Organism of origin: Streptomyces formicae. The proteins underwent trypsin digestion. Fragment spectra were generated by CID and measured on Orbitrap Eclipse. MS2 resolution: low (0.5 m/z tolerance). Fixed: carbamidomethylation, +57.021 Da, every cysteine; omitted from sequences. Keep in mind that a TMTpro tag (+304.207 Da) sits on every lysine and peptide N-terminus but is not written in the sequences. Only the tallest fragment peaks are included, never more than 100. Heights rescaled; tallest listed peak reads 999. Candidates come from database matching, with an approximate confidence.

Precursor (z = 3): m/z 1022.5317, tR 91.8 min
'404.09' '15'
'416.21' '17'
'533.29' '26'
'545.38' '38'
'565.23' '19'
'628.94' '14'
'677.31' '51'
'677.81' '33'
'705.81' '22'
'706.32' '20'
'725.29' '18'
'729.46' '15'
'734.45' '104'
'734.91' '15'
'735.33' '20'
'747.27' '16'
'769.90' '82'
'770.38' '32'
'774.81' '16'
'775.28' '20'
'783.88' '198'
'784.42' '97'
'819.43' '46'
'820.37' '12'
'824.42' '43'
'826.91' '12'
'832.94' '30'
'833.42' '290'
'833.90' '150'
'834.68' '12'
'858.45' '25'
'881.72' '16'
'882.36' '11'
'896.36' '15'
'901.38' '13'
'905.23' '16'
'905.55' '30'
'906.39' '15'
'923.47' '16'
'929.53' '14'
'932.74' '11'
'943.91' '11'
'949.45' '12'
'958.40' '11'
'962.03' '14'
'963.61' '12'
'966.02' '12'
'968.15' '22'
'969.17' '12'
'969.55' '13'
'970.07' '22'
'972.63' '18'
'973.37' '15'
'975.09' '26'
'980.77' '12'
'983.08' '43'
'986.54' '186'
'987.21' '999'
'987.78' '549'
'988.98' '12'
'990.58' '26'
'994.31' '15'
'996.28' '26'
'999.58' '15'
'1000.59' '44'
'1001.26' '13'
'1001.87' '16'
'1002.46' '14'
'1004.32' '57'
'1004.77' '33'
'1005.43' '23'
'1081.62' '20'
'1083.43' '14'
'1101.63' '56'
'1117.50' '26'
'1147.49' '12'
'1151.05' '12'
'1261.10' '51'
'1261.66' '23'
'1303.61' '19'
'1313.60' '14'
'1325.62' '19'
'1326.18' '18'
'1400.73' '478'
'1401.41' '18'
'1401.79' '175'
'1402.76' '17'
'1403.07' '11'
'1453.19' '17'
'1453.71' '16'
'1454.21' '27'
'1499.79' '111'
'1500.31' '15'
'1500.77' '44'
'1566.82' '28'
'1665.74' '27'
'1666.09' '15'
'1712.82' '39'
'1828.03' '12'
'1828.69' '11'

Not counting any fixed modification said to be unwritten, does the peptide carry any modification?
None to report.

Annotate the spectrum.
y5: 545.38
y11: 1117.50
y13: 1400.73
y14: 1499.79
y17: 1712.82
y19²⁺: 983.08
b2: 533.29
b5: 858.45
b7: 1000.59
b8: 1101.63
b10²⁺: 677.31
b11²⁺: 705.81
b12²⁺: 734.45
b13: 1566.82
b13²⁺: 783.88
b14: 1665.74
b14²⁺: 833.42
b16²⁺: 975.09
b22²⁺: 1261.10
y16-H2O²⁺: 819.43
b14-H2O²⁺: 824.42

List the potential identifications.
VEPVEAATHDGGVVPWVLSASDEGALR - 0.99

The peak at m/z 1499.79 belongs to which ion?
m/z 1499.79 = y14; the last 14 residues (VPWVLSASDEGALR), charge 1+.

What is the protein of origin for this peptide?
Malonyl CoA-acyl carrier protein transacylase (KY5_7335, A0A291QLL4), residues 3488 to 3514.

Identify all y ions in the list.
y5, y11, y13, y14, y17 and y19.